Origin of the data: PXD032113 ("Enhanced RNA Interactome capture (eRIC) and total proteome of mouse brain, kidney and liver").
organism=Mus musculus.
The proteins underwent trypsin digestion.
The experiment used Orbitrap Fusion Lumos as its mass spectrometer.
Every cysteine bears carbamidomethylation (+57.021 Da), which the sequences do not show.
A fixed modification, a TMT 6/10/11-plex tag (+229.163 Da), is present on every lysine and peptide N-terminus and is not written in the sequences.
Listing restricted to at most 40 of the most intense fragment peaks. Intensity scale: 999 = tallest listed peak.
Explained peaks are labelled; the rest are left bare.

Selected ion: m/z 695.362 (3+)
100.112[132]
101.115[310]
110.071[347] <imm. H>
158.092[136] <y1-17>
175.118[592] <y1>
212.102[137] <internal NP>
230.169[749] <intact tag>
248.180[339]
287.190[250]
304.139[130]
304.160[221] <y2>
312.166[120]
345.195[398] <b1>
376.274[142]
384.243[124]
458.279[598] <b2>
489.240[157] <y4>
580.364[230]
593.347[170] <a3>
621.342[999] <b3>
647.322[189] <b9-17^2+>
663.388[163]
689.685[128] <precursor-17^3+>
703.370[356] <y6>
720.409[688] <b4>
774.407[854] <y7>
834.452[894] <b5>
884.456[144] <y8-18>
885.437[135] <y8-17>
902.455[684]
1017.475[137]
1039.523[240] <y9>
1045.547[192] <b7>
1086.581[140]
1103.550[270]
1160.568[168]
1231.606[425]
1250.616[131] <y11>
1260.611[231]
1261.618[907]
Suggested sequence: DLYVNPNHQATLGQER (0.99)
Chemical formula: C87[13C]4H143N26[15N]O29 | Precursor neutral mass: 2083.064 Da | Stretches of unproven order: P6-N7, H8-Q9, T11-L12, G13-Q14